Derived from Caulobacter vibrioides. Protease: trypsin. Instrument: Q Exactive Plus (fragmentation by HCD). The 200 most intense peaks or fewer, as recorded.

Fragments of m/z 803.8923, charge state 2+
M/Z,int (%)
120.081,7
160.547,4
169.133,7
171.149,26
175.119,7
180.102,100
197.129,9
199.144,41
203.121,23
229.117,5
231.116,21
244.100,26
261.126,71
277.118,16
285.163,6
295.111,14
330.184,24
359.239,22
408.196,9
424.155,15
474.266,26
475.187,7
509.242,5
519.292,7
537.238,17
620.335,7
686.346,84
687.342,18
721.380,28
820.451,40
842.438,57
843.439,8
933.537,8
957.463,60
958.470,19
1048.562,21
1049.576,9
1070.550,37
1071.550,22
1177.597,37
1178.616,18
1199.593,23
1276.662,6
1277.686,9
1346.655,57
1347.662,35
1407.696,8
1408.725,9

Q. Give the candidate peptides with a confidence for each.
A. IM[Oxidation]FEIDGVPDDIAR
Estimated confidence: confident
Competing matches: none found

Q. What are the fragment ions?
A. 686.346 -> y6, 261.126 -> b2, 957.463 -> y9, 1346.655 -> y12, 842.438 -> y8, 1070.550 -> y10, 1347.662 -> y12 13C, 474.266 -> y4, 1199.593 -> y11, 1071.550 -> y10 13C, 359.239 -> y3, 958.470 -> y9 13C, 537.238 -> b4, 277.118 -> int. FE, 424.155 -> int. M[Oxidation]FE, 295.111 -> int. M[Oxidation]F, 197.129 -> b2-CH4SO, 408.196 -> b3, 843.439 -> y8 13C, 175.119 -> y1, 120.081 -> immonium F, 229.117 -> int. ID, 509.242 -> a4

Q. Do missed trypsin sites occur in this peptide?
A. None were missed.